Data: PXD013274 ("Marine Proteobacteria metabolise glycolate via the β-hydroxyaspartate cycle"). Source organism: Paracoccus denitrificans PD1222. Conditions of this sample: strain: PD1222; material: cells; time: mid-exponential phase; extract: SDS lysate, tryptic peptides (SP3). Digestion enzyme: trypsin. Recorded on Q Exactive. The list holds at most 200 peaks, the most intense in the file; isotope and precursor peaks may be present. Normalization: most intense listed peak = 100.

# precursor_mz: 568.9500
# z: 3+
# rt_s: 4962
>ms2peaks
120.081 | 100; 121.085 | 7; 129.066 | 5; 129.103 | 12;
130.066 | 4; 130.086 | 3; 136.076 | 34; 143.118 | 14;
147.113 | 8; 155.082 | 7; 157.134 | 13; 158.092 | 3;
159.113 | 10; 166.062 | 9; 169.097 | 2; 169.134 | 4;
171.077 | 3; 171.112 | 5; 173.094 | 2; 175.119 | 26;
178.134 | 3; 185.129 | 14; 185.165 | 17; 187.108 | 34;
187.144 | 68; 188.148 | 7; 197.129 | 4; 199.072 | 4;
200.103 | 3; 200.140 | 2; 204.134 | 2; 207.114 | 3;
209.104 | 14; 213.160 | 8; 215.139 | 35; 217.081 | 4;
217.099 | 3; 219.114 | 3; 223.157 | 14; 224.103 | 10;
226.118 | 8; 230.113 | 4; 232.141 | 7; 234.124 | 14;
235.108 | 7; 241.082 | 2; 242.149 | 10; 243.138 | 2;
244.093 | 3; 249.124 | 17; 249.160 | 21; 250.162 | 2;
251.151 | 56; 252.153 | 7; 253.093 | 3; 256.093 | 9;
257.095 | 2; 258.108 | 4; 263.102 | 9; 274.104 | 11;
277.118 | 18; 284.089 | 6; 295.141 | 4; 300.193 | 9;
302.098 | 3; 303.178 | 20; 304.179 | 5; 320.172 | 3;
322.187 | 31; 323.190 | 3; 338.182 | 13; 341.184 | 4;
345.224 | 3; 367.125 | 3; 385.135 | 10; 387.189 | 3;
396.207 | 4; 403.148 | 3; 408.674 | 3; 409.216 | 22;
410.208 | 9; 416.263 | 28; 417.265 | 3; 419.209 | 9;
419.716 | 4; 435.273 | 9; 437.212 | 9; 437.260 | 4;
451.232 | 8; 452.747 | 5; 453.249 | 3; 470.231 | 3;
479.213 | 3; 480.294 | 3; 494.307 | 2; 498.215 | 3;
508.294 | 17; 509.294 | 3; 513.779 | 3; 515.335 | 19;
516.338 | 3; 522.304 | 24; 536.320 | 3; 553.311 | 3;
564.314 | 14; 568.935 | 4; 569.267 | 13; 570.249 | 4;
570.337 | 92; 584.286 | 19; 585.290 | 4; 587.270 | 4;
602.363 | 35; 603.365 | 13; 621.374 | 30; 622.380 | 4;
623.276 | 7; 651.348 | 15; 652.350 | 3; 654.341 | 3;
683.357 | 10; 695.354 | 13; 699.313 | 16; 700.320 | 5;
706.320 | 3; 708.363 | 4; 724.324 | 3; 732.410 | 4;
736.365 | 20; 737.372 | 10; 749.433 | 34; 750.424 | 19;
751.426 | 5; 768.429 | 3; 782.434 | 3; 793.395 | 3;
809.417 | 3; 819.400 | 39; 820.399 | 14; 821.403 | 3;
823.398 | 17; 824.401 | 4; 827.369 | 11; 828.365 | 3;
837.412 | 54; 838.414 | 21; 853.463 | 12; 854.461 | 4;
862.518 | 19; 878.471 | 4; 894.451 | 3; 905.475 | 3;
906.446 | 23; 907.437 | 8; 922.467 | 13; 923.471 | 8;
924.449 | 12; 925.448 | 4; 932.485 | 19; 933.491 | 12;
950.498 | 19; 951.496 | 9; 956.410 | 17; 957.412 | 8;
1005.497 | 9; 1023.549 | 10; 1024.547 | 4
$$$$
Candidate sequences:
* HLGEFDQEFSVLAGR - confident, 99%
Modified residues: none; Theoretical neutral mass: 1703.8267 Da; Error: +0.8 ppm; Matched intensity: 27%; Bond coverage: 12 of 14; Source protein: N-acetyl-gamma-glutamyl-phosphate reductase (argC, A1B2K9); Residues: 211-225; Protein's organism: Paracoccus denitrificans
Assigned peaks: Imm-F at 120.081, Imm-F+i at 121.085, y1-NH3 at 158.092, y1 at 175.119, b4(2+) at 219.114, a2 at 223.157, y2 at 232.141, int. LAG at 242.149, b2 at 251.151, b2+i at 252.153, int. SVL at 300.193, y3 at 303.178, y3+i at 304.179, y4 at 416.263, y4+i at 417.265, b4-H2O at 419.209, b4 at 437.212, y5 at 515.335, y5+i at 516.338, b5 at 584.286, b5+i at 585.290, y6 at 602.363, y6+i at 603.365, b6 at 699.313, b6+i at 700.320, y7-NH3 at 732.410, y7 at 749.433, b7 at 827.369, y8 at 878.471, b8 at 956.410, b8+i at 957.412